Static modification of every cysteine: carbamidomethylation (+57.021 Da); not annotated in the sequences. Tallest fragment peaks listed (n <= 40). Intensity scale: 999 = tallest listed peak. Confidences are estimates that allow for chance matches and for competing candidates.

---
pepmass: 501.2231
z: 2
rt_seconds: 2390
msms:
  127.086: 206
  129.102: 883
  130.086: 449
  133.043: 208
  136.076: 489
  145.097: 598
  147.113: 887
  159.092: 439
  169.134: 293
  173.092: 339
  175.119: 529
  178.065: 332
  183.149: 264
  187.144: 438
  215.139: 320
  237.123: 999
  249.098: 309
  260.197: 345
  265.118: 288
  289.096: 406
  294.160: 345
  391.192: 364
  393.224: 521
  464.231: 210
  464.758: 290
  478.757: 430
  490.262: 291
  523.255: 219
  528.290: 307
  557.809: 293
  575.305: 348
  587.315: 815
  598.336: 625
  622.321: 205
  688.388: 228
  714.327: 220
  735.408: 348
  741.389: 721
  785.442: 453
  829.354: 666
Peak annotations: 147.113 y1 +K, 464.231 y3 +WM, 714.327 y5 +SY, 829.354 y6 +D, 173.092 b2 +AT, 129.102 y1-H2O, 130.086 y1-NH3, 145.097 a2, 136.076 imm. Y, 159.092 imm. W
Best hit: ATDSYWMK - very high, 99%
Modifications: none
Formula: C45H64N10O14S
Matched intensity: 31%
Bonds covered: 4 of 7
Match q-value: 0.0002
Source protein: Apolipoprotein M (LOC127358085, A0A8P4G5L4)
Organism: Dicentrarchus labrax
Order taken from the database: A1-T2, S4-Y5, W6-M7

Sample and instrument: Origin (species): Dicentrarchus labrax. Sample details: material: blood serum. Protein digestion was performed with trypsin. The mass spectrometer was Orbitrap Exploris 480.